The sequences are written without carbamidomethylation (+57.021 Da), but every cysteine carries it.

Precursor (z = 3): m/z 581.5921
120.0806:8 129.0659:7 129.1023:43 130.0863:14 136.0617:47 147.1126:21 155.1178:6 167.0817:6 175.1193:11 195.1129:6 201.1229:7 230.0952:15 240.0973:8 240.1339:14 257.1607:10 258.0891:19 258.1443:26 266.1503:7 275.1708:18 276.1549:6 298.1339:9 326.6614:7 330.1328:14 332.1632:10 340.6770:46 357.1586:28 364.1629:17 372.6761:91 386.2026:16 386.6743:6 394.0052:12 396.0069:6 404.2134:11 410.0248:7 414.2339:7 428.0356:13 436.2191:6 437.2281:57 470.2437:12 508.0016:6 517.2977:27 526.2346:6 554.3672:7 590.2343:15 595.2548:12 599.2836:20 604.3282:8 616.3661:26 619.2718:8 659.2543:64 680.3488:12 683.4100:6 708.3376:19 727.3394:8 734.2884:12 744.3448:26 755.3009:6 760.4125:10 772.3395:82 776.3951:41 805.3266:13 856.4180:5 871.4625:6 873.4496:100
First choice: M[+15.9949]DRGNS[+79.9663]LPCVLEQK
P(correct): 99%
Next best: none
Modifications: oxidation on M1 and phosphorylation on S6 | Elemental formula: C67H116N21O27PS2 | Monoisotopic mass: 1741.7529 Da | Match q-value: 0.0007 | Measured neutral mass: 1741.754 Da | Residues whose order the peaks leave open: M1-N5, S6-L7
Peaks accounted for:
120.0806 8 n/a
129.0659 7 n/a
129.1023 43 y1-H2O
130.0863 14 y1-NH3
136.0617 47 n/a
147.1126 21 y1
155.1178 6 n/a
167.0817 6 n/a
175.1193 11 n/a
195.1129 6 n/a
201.1229 7 n/a
230.0952 15 int(PC-CO)
240.0973 8 n/a
240.1339 14 n/a
257.1607 10 y2-H2O
258.0891 19 int(PC)
258.1443 26 y2-NH3
266.1503 7 n/a
275.1708 18 y2
276.1549 6 n/a
298.1339 9 n/a
326.6614 7 n/a
330.1328 14 b6-H3PO4++
332.1632 10 n/a
340.6770 46 n/a
357.1586 28 int(PCV)
364.1629 17 n/a
372.6761 91 n/a
386.2026 16 y3-H2O
386.6743 6 b7-H3PO4++
394.0052 12 n/a
396.0069 6 n/a
404.2134 11 y3
410.0248 7 n/a
414.2339 7 n/a
428.0356 13 n/a
436.2191 6 n/a
437.2281 57 y7++
470.2437 12 int(LPCV)
508.0016 6 n/a
517.2977 27 y4
526.2346 6 b5-CH4SO
554.3672 7 n/a
590.2343 15 b5
595.2548 12 n/a
599.2836 20 int(PCVLE)
604.3282 8 n/a
616.3661 26 y5
619.2718 8 n/a
659.2543 64 b6-H3PO4
680.3488 12 n/a
683.4100 6 n/a
708.3376 19 n/a
727.3394 8 int(PCVLEQ)
734.2884 12 n/a
744.3448 26 n/a
755.3009 6 n/a
760.4125 10 n/a
772.3395 82 b7-H3PO4
776.3951 41 y6
805.3266 13 n/a
856.4180 5 y7-NH3
871.4625 6 n/a
873.4496 100 y7

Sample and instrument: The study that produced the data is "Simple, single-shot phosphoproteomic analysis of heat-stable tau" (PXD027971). Species listed for the study: Macaca mulatta and Rattus norvegicus. Sample conditions: material: dorsolateral prefrontal cortex; time: 15.5 years of age; age group: young; extract: heat-stable fraction, TiO2 phosphopeptide enrichment. The digesting enzyme was trypsin. The mass spectrometer used for acquisition was Q Exactive.